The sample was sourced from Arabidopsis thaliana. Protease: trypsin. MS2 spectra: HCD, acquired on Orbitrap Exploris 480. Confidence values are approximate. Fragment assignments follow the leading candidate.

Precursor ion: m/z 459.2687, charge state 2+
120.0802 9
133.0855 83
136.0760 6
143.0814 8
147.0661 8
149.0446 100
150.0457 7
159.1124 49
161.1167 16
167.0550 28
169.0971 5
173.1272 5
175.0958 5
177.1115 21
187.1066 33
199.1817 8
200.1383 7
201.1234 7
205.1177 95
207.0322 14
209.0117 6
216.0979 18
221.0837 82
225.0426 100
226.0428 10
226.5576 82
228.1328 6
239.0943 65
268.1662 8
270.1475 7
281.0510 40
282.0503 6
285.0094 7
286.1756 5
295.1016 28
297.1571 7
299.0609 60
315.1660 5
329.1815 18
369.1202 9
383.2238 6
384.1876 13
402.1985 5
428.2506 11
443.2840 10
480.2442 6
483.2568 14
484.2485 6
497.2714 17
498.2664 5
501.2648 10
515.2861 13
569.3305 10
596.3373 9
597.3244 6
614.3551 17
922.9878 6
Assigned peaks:
- y2, 205.12
- b2, 187.11
- b3, 286.18
- b5, 501.26
- b6, 614.36
- b2-18, 169.10
- b3-18, 268.17
- b5-18, 483.26
- b6-18, 596.34
- b6-17, 597.32
- a2, 159.11
- int(VTN-18), 297.16
- int(VTN), 315.17
- int(TNI), 329.18
- int(SVTN), 402.20
- int(VTNI), 428.25
Top hit: VSVTNIVSV
Confidence: 0.99
Next best: nothing close
Chemical formula: C40H72N10O14 | Calculated mass: 916.5229 Da | Error: -0.1 ppm | Intensity explained: 24% | Precursor neutral mass: 916.523 Da | Order taken from the database: V1-S2, T4-N5, S8-V9